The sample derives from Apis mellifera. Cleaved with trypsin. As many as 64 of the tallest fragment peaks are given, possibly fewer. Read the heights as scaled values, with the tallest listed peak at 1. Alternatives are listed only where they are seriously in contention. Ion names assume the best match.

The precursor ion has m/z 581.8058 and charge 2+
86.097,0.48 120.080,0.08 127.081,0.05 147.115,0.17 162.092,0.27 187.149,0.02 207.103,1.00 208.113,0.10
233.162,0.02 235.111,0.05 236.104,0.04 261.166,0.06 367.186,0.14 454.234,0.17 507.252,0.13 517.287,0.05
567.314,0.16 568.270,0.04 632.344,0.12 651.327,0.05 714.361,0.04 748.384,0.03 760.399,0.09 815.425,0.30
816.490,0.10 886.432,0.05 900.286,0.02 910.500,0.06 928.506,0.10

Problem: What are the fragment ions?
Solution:
147.115  y1 +K
367.186  y3 +GY
454.234  y4 +S
567.314  y5 +L
714.361  y6 +F
815.425  y7 +T
928.506  y8 +L
235.111  b2 +SF
910.500  y8-H2O
86.097  imm L/I
120.080  imm F

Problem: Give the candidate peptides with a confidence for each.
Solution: SFLTFLSGYK 99%